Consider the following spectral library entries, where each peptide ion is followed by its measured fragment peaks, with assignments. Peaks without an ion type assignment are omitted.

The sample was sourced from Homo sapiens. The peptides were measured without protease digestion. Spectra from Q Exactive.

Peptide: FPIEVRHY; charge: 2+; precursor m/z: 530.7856
120.079 51 imm F
136.076 40 imm Y
182.081 32 y1
217.133 17 a2
245.130 11 b2
574.310 32 y4
703.351 86 y5
816.436 71 y6
913.494 100 y7
ID confidence: secure

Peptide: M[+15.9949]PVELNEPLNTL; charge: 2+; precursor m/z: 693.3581
132.102 9 y1
181.098 7 b2-64
215.139 7 y2-18
233.150 24 y2
245.096 17 b2
280.165 9 b3-64
325.187 17 int PLN
329.180 28 y3-18
344.167 13 b3
409.206 9 b4-64
473.207 11 b4
539.318 21 y5-18
540.301 12 y5-17
700.331 17 b6
765.375 16 b7-64
829.373 100 b7
908.428 12 b8-18
ID confidence: secure

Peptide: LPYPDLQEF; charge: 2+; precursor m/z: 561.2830
136.076 18 imm Y
166.086 100 y1
183.150 6 a2
211.144 10 b2
277.118 47 y2-18
326.171 14 int PDL
374.209 8 b3
454.229 17 int PDLQ
473.201 9 int PYPD
558.290 5 a5
583.271 10 int PDLQE
586.287 49 b5
671.379 16 a6
699.372 31 b6
714.345 12 int PYPDLQ
799.430 6 a7
827.429 30 b7
928.479 5 a8
939.447 5 b8-17
956.471 17 b8
ID confidence: secure

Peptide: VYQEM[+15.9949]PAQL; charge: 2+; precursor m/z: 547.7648
132.102 14 y1
136.076 100 imm Y
235.145 22 a2
242.150 30 y2-18
243.133 31 y2-17
260.160 15 y2
263.140 10 b2
297.156 27 int PAQ
387.133 6 int QEM[+15.9949]-18
391.198 13 b3
405.143 22 int QEM[+15.9949]
411.223 10 y4-17
428.250 24 y4
520.241 11 b4
568.206 13 int YQEM[+15.9949]
575.283 5 y5
603.279 7 b5-64
649.267 6 b5-18
650.252 6 b5-17
667.277 95 b5
835.368 10 b7
ID confidence: secure

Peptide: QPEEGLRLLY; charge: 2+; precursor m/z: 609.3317
136.076 32 imm Y
182.081 34 y1
208.108 26 b2-18
209.092 24 b2-17
295.164 8 y2
316.115 7 int EEG
327.213 6 int GLR
338.133 11 b3-17
524.198 6 b5-17
545.300 6 y9^2
564.351 22 y4
677.434 8 y5
734.457 68 y6
793.380 67 b7-17
845.493 6 y7-18
863.497 35 y7
905.483 7 b8-18
906.465 60 b8-17
974.534 27 y8-18
992.543 100 y8
1018.565 16 b9-18
1019.550 43 b9-17
1036.575 32 b9
ID confidence: secure

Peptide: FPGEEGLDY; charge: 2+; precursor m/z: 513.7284
136.076 92 imm Y
182.081 100 y1
217.133 11 a2
245.129 8 b2
279.098 7 y2-18
284.123 28 int PGE
286.141 6 int GLD
297.108 30 y2
403.197 6 a4
413.167 24 int PGEE
431.192 20 b4
470.188 7 int PGEEG
542.229 6 b5-18
560.234 8 b5
589.263 6 a6
617.253 28 b6
702.341 35 a7
730.340 13 b7
845.364 50 b8
ID confidence: secure